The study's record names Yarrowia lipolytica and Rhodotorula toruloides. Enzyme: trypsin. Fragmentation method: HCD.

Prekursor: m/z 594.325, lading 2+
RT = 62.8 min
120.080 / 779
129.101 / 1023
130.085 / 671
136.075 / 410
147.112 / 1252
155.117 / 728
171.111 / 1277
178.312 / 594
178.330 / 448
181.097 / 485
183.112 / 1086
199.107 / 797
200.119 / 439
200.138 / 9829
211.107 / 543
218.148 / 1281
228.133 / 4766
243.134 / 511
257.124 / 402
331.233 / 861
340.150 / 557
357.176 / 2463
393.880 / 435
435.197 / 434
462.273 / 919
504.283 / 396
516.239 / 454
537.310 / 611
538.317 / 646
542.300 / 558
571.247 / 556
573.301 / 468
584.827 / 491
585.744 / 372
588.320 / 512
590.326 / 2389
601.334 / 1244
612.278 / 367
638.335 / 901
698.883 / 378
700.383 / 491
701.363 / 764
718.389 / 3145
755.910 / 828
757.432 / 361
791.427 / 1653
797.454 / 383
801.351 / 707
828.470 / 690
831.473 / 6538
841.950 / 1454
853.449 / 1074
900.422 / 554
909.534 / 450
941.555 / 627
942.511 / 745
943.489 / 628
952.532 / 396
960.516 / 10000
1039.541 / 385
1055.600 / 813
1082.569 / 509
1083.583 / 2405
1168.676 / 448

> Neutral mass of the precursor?
Computed: 1186.635 Da. Method: (m/z − 1.00728) × 2.

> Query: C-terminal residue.
K, that is, lysine.

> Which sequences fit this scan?
NLELQQMLAK (confident, 99%)

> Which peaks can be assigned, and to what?
960.516: y8
200.138: a2
831.473: y7
228.133: b2
718.389: y6
357.176: b3
590.326: y5
218.148: y2
147.112: y1
129.101: y1-H2O
462.273: y4
331.233: y3
701.363: y6-NH3
942.511: y8-H2O
130.085: y1-NH3
943.489: y8-NH3
340.150: b3-NH3
211.107: b2-NH3
243.134: internal-LE
573.301: y5-NH3
257.124: internal-QQ